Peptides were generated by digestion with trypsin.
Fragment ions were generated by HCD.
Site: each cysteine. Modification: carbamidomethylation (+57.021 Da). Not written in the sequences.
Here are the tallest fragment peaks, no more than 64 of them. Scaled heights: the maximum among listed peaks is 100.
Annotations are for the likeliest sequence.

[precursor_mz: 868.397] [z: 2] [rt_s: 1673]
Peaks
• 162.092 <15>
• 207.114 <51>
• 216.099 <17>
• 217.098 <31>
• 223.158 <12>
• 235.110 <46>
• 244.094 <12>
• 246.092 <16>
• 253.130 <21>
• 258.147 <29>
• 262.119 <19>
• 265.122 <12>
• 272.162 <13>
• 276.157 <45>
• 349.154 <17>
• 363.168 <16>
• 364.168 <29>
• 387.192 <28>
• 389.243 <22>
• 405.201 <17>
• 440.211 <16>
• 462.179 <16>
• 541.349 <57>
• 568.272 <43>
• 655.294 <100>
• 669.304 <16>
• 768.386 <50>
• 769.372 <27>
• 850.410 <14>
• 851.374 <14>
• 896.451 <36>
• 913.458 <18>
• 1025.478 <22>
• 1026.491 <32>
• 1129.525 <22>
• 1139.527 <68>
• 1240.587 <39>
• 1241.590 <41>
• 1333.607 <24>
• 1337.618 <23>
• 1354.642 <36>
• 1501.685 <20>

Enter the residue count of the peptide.
14 residues.

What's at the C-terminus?
K, lysine.

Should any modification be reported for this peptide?
Modifications to report: none.

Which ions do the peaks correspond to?
a2 207.114, int. NT 216.099, b2-H2O 217.098, b2 235.110, int. NE 244.094, y2-H2O 258.147, int. FN 262.119, y2 276.157, int. SFN 349.154, int. FNT 363.168, b3-H2O 364.168, y3-H2O 387.192, y3 405.201, y7-NH3²⁺ 440.211, y4 568.272, y5 655.294, y11-NH3²⁺ 669.304, y6 768.386, y7 896.451, y8 1025.478, y9 1139.527, y10 1240.587, y10 iso1 1241.590, y11-NH3 1337.618, y11 1354.642, y12 1501.685

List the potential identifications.
FSFNTNEQLSYEEK, almost certain, 99%

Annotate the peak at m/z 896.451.
You are looking at y7 at m/z 896.451, which corresponds to the last 7 residues (QLSYEEK), charge 1+.